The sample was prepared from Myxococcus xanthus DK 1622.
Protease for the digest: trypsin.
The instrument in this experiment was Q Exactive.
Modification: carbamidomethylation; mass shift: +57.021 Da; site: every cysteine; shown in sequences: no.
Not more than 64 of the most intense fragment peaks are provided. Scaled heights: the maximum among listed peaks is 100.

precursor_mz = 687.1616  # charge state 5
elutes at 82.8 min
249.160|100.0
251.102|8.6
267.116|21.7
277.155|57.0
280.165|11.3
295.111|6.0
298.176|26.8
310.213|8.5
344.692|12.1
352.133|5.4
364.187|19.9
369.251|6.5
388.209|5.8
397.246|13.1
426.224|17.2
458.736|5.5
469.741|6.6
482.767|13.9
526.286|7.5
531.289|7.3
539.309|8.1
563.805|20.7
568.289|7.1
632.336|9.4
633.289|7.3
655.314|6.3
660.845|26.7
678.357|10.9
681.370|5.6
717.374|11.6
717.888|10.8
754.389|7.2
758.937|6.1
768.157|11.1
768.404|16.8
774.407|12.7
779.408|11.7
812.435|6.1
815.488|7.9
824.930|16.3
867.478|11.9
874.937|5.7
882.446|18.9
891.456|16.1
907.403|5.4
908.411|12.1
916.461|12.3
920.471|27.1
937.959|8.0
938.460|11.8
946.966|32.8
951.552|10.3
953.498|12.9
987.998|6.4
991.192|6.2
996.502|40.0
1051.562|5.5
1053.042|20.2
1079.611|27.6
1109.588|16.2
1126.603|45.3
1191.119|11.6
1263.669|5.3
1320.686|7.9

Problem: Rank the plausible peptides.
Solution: LYSPLVSPGHYLIVEDTNIGHPLHTFQVER
Match confidence: confident

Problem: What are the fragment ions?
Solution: {"a(2)": 249.160, "b(2)": 277.155, "y(9)": 1126.603, "y(17)^2+": 996.502, "y(16)^2+": 946.966, "y(24)^3+": 920.471, "internal-SPL": 298.176, "y(11)^2+": 660.845, "y(9)^2+": 563.805, "y(18)^2+": 1053.042, "b(3)": 364.187, "y(15)^2+": 882.446, "y(14)^2+": 824.930, "y(19)^2+": 1109.588, "y(23)^3+": 891.456, "internal-SPLV": 397.246, "y(25)^3+": 953.498, "y(13)^2+": 774.407, "y(7)": 916.461, "y(16)-NH3^2+": 938.460, "y(6)": 779.408, "y(20)^2+": 1191.119, "internal-SPL-H2O": 280.165, "y(5)": 678.357, "y(10)^2+": 632.336, "internal-YS": 251.102, "internal-PLV": 310.213, "y(16)-H2O^2+": 937.959, "y(11)": 1320.686, "b(10)^2+": 526.286, "y(4)": 531.289, "internal-PGHYL": 568.289, "y(17)-NH3^2+": 987.998, "y(26)^3+": 991.192, "internal-PGHYLI": 681.370, "y(7)^2+": 458.736, "b(10)": 1051.562, "y(10)": 1263.669}

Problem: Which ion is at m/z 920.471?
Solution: m/z 920.471 corresponds to y(24)^3+, i.e. the last 24 residues (SPGHYLIVEDTNIGHPLHTFQVER), charge 3+.

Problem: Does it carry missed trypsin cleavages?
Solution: The peptide contains none.

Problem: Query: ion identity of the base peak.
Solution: You are looking at a(2) at m/z 249.160, which corresponds to the first 2 residues (LY), charge 1+, minus CO.